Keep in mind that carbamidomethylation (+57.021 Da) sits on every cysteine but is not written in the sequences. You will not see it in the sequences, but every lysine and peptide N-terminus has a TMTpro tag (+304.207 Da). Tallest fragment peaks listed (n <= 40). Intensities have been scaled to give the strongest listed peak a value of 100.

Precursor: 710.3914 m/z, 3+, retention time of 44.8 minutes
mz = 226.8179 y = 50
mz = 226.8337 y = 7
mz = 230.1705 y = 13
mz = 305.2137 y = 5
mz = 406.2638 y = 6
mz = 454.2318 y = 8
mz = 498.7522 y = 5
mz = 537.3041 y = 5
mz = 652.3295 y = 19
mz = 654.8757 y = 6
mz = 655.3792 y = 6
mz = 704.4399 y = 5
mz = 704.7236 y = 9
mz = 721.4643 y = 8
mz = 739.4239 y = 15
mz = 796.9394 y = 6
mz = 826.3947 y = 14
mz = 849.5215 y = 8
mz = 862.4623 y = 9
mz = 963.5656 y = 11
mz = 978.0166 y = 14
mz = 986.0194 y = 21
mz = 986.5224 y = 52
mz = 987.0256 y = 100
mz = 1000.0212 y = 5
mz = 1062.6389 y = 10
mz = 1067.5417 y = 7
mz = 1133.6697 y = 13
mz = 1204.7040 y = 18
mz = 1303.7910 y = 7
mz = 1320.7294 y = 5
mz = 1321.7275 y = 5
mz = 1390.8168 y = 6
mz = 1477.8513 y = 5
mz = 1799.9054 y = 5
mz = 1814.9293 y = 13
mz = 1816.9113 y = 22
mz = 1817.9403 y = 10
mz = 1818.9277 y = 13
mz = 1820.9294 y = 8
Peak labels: y_4 (721.4643); y_5 +Q (849.5215); y_6 +N (963.5656); y_7 +V (1062.6389); y_8 +A (1133.6697); y_9 +A (1204.7040); y_10 +V (1303.7910); y_11 +S (1390.8168); y_12 +S (1477.8513); y_12^2 (739.4239); y_13^2 +D (796.9394); y_14^2 +M (862.4623); b_1 +T (406.2638); b_2 +M (537.3041); b_3 +D (652.3295); b_5 +SS (826.3947); b_8 +VAA (1067.5417); b_14^2 (978.0166); y_4-NH3 (704.4399); precursor-NH3^3 (704.7236); cleaved tag (305.2137)
Putative peptide: TMDSSVAAVNQGGKR - high, 99%
Modified residues: only the fixed ones
Molecular formula: C76[13C]14H155N23[15N]4O29S
Precursor mass error: -1.5 ppm
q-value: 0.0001
Taxon: Bdellovibrio bacteriovorus
Observed mass: 2128.152 Da
Order not shown by the fragments: G12-K14

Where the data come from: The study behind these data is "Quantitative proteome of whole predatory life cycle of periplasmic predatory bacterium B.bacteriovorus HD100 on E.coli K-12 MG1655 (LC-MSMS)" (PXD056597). The origin of the sample is Bdellovibrio bacteriovorus HD100. Experimental condition: strain: HD100 and K-12 MG1655; material: cell pellet; genotype: wild type; medium: Ca/HEPES buffer. Protein cleavage by trypsin. Mass spectrometer: Orbitrap Fusion Lumos.